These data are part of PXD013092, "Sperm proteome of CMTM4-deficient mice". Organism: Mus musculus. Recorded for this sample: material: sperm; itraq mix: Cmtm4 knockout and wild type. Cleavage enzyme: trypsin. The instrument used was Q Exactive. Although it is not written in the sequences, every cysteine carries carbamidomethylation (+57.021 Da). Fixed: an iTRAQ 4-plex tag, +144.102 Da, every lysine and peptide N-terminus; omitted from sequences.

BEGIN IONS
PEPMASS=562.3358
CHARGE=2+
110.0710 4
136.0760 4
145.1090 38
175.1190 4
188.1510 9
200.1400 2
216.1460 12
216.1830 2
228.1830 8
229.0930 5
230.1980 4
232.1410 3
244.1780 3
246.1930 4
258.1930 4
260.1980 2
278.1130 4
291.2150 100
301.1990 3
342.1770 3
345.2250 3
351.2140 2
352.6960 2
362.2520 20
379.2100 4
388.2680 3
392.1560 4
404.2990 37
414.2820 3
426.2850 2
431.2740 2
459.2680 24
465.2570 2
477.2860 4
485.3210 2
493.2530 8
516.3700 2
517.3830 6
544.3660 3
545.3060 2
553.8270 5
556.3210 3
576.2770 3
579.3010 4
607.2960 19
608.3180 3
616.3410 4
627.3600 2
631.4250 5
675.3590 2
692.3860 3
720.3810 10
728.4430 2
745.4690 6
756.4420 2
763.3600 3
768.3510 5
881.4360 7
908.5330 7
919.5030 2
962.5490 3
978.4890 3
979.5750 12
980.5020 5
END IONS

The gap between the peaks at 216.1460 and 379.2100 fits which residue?
The peaks are 163.0640 apart, matching tyrosine (Y) with residue mass 163.0633.

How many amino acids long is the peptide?
It has 7 residues.

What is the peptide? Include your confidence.
1) AYNNLIK	high

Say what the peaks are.
291.22 y1; 145.11 cleaved tag; 404.30 y2; 607.30 b4; 216.15 b1; 720.38 b5; 188.15 a1; 493.25 b3; 908.53 y6; 517.38 y3; 745.47 y5; 229.09 NN internal; 631.43 y4; 553.83 precursor-NH3²⁺; 278.11 YN internal; 136.08 immonium Y; 379.21 b2; 579.30 a4; 392.16 YNN internal; 342.18 NNL internal; 692.39 a5; 728.44 y5-NH3; 465.26 a3; 351.21 a2

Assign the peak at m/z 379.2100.
Peak at m/z 379.2100, assigned b2: the first 2 residues (AY), charge 1+.

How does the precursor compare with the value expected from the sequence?
By calculation the m/z is 562.3393, which means an error of -6.3 ppm.